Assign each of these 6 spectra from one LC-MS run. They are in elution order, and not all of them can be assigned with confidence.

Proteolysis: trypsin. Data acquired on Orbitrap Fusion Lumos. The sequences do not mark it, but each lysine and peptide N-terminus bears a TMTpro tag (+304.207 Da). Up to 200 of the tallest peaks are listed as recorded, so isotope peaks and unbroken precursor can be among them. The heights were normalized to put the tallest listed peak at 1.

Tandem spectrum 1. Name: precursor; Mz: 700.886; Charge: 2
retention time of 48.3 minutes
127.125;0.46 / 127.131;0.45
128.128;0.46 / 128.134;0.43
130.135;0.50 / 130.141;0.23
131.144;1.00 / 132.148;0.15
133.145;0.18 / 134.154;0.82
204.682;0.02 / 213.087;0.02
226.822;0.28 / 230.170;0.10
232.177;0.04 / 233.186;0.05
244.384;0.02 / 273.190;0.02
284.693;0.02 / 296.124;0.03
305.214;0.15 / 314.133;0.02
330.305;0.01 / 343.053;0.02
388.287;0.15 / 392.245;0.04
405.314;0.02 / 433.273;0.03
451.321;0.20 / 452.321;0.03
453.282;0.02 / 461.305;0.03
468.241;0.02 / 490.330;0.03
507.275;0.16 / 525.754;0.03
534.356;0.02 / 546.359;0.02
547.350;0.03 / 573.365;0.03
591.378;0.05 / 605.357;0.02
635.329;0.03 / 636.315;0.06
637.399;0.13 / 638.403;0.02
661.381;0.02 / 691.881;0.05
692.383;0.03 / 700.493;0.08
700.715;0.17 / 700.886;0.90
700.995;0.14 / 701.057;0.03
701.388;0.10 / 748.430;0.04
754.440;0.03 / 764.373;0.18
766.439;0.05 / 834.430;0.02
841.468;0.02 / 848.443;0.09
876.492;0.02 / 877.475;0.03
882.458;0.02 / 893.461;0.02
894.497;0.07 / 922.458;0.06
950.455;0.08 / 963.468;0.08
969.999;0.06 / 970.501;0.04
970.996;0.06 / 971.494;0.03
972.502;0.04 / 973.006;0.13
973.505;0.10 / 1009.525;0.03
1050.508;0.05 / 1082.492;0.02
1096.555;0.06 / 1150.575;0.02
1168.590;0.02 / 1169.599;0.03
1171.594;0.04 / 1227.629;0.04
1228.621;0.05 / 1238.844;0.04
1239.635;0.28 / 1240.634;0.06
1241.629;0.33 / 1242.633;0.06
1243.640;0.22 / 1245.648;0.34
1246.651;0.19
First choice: SDQFD(-h2o)AK, probability 85%
Marked peaks: 127.125 reporter ion, 127.131 reporter ion, 128.128 reporter ion, 128.134 reporter ion, 130.135 reporter ion, 130.141 reporter ion, 131.144 reporter ion, 132.148 reporter ion, 133.145 reporter ion, 134.154 reporter ion, 305.214 intact tag, 392.245 b_1, 451.321 y_1, 452.321 y_1 iso1, 507.275 b_2, 635.329 b_3, 691.881 precursor-H2O++, 692.383 precursor-H2O++ iso1, 700.886 precursor++, 701.388 precursor++ iso1, 748.430 y_4-H2O, 766.439 y_4, 876.492 y_5-H2O, 877.475 y_5-NH3, 894.497 y_5, 922.458 a_6, 950.455 b_6, 1009.525 y_6

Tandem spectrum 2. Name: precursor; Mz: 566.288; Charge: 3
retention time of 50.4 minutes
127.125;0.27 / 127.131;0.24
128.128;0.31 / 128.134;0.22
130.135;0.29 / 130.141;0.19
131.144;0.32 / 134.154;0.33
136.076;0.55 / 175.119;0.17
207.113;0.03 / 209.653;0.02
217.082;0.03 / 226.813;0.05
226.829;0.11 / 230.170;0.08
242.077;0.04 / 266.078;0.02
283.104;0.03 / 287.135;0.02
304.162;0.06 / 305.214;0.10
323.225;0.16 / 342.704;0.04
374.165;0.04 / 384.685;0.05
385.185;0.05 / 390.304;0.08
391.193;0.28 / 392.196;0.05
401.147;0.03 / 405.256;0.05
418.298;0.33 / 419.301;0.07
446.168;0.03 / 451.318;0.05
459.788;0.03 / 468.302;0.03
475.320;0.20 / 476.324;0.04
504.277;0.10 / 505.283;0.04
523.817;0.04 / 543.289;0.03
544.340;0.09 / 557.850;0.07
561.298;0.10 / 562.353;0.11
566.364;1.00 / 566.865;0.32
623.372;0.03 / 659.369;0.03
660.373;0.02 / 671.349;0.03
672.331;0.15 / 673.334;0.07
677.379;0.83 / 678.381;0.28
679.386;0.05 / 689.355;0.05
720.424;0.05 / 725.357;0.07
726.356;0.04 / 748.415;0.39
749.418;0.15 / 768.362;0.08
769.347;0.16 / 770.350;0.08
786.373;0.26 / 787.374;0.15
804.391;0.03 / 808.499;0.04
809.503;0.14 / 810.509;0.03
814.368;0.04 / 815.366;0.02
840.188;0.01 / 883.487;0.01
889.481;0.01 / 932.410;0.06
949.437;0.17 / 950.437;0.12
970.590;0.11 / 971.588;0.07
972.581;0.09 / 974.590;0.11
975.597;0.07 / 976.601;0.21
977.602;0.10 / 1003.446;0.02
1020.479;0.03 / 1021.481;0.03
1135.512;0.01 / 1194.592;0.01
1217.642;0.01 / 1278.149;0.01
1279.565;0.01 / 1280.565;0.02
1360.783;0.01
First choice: IGSDAYN(-nh3)QGLSER, probability 75%
Marked peaks: 127.125 reporter ion, 127.131 reporter ion, 128.128 reporter ion, 128.134 reporter ion, 130.135 reporter ion, 130.141 reporter ion, 131.144 reporter ion, 134.154 reporter ion, 136.076 imm. Y, 175.119 y_1, 217.082 int. SE, 283.104 int. N(-nh3)QG, 287.135 y_2-NH3, 304.162 y_2, 305.214 intact tag, 374.165 y_3-NH3, 384.685 y_7-H2O++, 390.304 a_1, 391.193 y_3, 392.196 y_3 iso1, 418.298 b_1, 419.301 b_1 iso1, 446.168 int. YN(-nh3)QG, 475.320 b_2, 476.324 b_2 iso1, 504.277 y_4, 505.283 y_4 iso1, 543.289 y_5-H2O, 544.340 b_3-H2O, 561.298 y_5, 562.353 b_3, 659.369 b_4-H2O, 660.373 b_4-H2O iso1, 671.349 y_6-H2O, 672.331 y_6-NH3, 673.334 y_6-NH3 iso1, 677.379 b_4, 678.381 b_4 iso1, 679.386 b_4 iso2, 689.355 y_6, 720.424 a_5, 748.415 b_5, 749.418 b_5 iso1, 768.362 y_7-H2O, 769.347 y_7-NH3, 770.350 y_7-NH3 iso1, 786.373 y_7, 787.374 y_7 iso1, 932.410 y_8-NH3, 949.437 y_8, 950.437 y_8 iso1, 1003.446 y_9-NH3, 1020.479 y_9, 1021.481 y_9 iso1, 1279.565 y_12, 1280.565 y_12 iso1

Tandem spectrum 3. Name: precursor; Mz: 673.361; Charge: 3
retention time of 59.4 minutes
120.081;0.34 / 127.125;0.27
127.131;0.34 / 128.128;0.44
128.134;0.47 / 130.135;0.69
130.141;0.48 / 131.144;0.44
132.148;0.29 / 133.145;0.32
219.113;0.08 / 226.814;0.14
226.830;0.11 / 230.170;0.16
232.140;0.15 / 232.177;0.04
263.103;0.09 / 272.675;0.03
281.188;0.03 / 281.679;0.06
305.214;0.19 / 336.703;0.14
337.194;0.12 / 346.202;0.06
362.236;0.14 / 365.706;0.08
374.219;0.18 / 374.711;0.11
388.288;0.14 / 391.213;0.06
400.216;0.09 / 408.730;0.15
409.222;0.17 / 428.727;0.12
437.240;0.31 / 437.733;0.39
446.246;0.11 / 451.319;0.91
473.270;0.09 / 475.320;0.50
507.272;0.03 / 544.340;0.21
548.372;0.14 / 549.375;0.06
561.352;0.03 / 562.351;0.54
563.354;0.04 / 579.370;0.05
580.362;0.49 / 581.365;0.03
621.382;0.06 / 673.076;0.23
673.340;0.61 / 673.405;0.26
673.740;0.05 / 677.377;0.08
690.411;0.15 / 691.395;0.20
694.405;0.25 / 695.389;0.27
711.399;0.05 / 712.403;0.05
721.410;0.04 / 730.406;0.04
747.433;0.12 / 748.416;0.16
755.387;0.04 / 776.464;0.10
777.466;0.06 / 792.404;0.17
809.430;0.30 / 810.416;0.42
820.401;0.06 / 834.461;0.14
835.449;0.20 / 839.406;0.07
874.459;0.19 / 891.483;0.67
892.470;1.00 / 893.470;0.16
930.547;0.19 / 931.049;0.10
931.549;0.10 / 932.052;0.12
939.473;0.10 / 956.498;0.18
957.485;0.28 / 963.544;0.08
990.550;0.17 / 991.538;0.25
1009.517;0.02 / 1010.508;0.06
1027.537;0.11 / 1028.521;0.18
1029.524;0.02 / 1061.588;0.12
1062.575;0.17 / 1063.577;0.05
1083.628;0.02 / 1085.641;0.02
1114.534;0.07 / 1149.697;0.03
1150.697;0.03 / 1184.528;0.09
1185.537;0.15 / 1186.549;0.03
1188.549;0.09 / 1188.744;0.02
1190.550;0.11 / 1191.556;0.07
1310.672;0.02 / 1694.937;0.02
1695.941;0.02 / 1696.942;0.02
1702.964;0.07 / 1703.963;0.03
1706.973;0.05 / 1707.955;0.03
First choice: GLSQ(deam)GSGVAFDNEK, probability 65%; GLSQGSGVAFDN(deam)EK, probability 30%
The peaks do not settle the modification site.
Marked peaks (top candidate): 120.081 imm. F, 127.125 reporter ion, 127.131 reporter ion, 128.128 reporter ion, 128.134 reporter ion, 130.135 reporter ion, 130.141 reporter ion, 131.144 reporter ion, 132.148 reporter ion, 133.145 reporter ion, 219.113 int. AF, 263.103 int. FD, 281.679 y_2-H2O++, 305.214 intact tag, 362.236 b_1, 451.319 y_1, 475.320 b_2, 544.340 b_3-H2O, 562.351 b_3, 563.354 b_3 iso1, 580.362 y_2, 581.365 y_2 iso1, 677.377 y_3-NH3, 691.395 b_4, 694.405 y_3, 730.406 b_5-H2O, 748.416 b_5, 792.404 y_4-NH3, 809.430 y_4, 835.449 b_6, 874.459 b_7-H2O, 892.470 b_7, 893.470 b_7 iso1, 939.473 y_5-NH3, 956.498 y_5, 963.544 a_8, 991.538 b_8, 1010.508 y_6-NH3, 1027.537 y_6, 1062.575 b_9, 1063.577 b_9 iso1

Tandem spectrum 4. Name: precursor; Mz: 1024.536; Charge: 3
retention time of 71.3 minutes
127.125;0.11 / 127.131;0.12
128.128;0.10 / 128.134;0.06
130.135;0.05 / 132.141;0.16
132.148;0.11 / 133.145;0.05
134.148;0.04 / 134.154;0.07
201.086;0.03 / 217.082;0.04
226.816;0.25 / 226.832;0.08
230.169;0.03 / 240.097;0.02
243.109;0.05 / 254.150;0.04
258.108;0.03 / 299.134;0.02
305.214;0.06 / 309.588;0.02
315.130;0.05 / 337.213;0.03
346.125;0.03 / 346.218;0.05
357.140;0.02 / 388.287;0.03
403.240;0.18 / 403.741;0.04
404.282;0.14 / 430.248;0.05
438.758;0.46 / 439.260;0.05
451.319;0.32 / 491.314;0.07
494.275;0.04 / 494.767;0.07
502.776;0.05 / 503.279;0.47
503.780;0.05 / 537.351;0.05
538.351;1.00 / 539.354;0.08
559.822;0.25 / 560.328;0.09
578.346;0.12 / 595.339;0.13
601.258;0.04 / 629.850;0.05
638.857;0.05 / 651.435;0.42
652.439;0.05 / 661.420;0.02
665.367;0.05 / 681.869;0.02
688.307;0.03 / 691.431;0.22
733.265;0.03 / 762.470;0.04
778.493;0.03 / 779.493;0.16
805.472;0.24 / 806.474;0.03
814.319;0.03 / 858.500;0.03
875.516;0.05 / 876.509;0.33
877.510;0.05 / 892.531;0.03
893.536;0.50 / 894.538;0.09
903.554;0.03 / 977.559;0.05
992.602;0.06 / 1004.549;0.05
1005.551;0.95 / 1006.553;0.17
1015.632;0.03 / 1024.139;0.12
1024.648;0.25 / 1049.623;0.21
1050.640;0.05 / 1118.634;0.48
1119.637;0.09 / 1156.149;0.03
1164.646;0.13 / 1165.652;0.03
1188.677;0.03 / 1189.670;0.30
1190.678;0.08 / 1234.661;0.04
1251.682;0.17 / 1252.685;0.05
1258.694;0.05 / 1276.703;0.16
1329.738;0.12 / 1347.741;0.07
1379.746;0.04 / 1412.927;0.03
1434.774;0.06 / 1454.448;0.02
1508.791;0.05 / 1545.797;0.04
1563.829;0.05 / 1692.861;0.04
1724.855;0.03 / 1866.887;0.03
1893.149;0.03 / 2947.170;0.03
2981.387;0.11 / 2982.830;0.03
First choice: VSSLNAEIASASEEQSN(deam)GVNQISK, probability 99%
Marked peaks: 127.125 reporter ion, 127.131 reporter ion, 128.128 reporter ion, 128.134 reporter ion, 130.135 reporter ion, 132.141 reporter ion, 132.148 reporter ion, 133.145 reporter ion, 134.148 reporter ion, 134.154 reporter ion, 201.086 int. AE, 217.082 int. SE, 240.097 int. EQ-H2O, 243.109 int. NQ, 258.108 int. EQ, 305.214 intact tag, 315.130 int. NAE, 346.125 int. SEE, 404.282 b_1, 438.758 y_5-NH3++, 439.260 y_5-NH3++ iso1, 451.319 y_1, 491.314 b_2, 538.351 y_2, 539.354 y_2 iso1, 578.346 b_3, 651.435 y_3, 652.439 y_3 iso1, 691.431 b_4, 762.470 y_4-NH3, 779.493 y_4, 805.472 b_5, 806.474 b_5 iso1, 858.500 b_6-H2O, 876.509 b_6, 877.510 b_6 iso1, 893.536 y_5, 894.538 y_5 iso1, 977.559 a_7, 992.602 y_6, 1005.551 b_7, 1006.553 b_7 iso1, 1049.623 y_7, 1118.634 b_8, 1119.637 b_8 iso1, 1164.646 y_8, 1165.652 y_8 iso1, 1189.670 b_9, 1190.678 b_9 iso1, 1234.661 y_9-NH3, 1251.682 y_9, 1252.685 y_9 iso1, 1258.694 b_10-H2O, 1276.703 b_10, 1329.738 b_11-H2O, 1347.741 b_11, 1379.746 y_10, 1434.774 b_12, 1508.791 y_11, 1545.797 b_13-H2O, 1563.829 b_13, 1692.861 b_14, 1724.855 y_13

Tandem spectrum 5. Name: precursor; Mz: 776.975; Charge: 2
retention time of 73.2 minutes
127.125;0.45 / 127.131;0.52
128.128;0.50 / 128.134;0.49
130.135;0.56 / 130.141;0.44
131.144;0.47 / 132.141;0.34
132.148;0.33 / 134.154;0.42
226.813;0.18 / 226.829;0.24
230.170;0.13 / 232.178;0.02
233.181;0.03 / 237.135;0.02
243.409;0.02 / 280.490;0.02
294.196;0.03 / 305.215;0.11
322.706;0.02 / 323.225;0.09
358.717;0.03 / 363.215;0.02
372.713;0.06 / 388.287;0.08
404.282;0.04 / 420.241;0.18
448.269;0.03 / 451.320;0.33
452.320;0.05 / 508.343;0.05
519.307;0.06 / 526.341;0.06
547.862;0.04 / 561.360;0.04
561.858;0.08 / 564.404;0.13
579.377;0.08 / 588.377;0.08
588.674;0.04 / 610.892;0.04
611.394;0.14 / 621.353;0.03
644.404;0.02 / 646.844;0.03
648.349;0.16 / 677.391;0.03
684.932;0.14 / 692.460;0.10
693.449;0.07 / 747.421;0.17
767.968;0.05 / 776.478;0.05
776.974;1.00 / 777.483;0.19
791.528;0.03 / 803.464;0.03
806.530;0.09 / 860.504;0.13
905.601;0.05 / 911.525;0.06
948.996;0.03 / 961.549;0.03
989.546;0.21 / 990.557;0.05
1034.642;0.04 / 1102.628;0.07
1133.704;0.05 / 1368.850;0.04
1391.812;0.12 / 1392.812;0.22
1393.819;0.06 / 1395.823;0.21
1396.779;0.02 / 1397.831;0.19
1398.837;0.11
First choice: DVEVLQ(deam)IK, probability 99%
Marked peaks: 127.125 reporter ion, 127.131 reporter ion, 128.128 reporter ion, 128.134 reporter ion, 130.135 reporter ion, 130.141 reporter ion, 131.144 reporter ion, 132.141 reporter ion, 132.148 reporter ion, 134.154 reporter ion, 305.215 intact tag, 420.241 b_1, 451.320 y_1, 452.320 y_1 iso1, 519.307 b_2, 564.404 y_2, 648.349 b_3, 693.449 y_3, 747.421 b_4, 767.968 precursor-H2O++, 776.974 precursor++, 777.483 precursor++ iso1, 806.530 y_4, 860.504 b_5, 905.601 y_5, 961.549 a_6, 989.546 b_6, 990.557 b_6 iso1, 1034.642 y_6, 1102.628 b_7, 1133.704 y_7

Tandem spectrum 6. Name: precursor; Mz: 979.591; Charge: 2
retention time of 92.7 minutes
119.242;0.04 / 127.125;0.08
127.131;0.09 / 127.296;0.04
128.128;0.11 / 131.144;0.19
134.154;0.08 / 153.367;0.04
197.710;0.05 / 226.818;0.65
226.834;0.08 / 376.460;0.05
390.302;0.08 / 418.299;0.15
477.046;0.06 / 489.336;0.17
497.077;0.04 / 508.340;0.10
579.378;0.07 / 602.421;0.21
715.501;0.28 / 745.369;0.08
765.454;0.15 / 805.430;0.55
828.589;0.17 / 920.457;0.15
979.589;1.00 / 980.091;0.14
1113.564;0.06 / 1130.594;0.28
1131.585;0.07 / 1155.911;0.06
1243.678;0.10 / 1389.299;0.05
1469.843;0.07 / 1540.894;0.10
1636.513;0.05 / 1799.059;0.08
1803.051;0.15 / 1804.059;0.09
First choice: IALLLPLN(deam)GQAAVFGR, probability 90%
Marked peaks: 127.125 reporter ion, 127.131 reporter ion, 128.128 reporter ion, 131.144 reporter ion, 134.154 reporter ion, 390.302 a_1, 418.299 b_1, 489.336 b_2, 602.421 b_3, 715.501 b_4, 805.430 y_8, 828.589 b_5, 920.457 y_9, 979.589 precursor++, 980.091 precursor++ iso1, 1113.564 y_11-NH3, 1130.594 y_11, 1243.678 y_12, 1469.843 y_14, 1540.894 y_15